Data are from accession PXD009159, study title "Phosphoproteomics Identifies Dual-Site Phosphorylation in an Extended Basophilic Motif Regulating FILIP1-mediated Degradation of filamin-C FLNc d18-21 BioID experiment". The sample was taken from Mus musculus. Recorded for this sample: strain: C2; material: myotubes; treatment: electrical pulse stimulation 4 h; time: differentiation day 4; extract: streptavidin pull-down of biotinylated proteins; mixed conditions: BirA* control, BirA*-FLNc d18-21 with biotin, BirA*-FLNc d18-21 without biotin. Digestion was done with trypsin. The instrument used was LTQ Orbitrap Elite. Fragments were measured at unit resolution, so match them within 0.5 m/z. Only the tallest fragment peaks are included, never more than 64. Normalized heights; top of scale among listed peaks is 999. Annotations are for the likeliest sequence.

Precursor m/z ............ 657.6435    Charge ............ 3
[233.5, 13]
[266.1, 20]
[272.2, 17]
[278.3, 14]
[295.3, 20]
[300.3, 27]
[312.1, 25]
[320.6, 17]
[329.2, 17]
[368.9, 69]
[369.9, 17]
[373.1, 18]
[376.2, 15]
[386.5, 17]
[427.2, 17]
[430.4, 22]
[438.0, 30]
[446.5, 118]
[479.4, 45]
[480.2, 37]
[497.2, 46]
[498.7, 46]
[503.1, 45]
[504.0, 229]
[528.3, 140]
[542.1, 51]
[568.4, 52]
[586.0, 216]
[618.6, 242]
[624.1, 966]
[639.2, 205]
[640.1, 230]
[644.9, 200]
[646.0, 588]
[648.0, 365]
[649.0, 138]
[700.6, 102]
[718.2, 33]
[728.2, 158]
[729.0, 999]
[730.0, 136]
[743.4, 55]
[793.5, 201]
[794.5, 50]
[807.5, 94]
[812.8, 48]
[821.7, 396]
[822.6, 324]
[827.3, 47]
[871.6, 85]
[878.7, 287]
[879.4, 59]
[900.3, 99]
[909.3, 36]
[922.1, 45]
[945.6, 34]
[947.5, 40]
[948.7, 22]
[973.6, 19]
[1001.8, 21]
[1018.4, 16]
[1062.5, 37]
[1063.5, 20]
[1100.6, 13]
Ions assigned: y7^2+ 446.5, y8^2+ 504.0, y9^2+ 568.4, y10^2+ 618.6, y11^2+ 700.6, y12^2+ 729.0, y13^2+ 793.5, y14^2+ 821.7, y15^2+ 878.7, y15^3+ 586.0, y16^2+ 922.1, b11^2+ 624.1, b3-NH3 312.1, b5-H2O 497.2, b7-NH3 718.2, b9-H2O 947.5, b10-H2O 1062.5, b13-H2O^2+ 743.4, b14-H2O^2+ 807.5, b15-H2O^2+ 871.6, b16-H2O^2+ or b16-NH3^2+ 900.3, b9-H2O isotope 948.7, b10-H2O isotope 1063.5
Top hit: QSLGEGYTEDR[Label:13C(6)15N(4)]EQQQGK[Label:13C(6)15N(2)] (0.99)
Precursor mass error: -0.5 ppm
Matched intensity: 56%
Backbone bonds with an ion: 11 of 16
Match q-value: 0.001
From protein: Nebulin-related-anchoring protein (Nrap, Q80XB4)
Protein positions: 149-165
Taxon: Mus musculus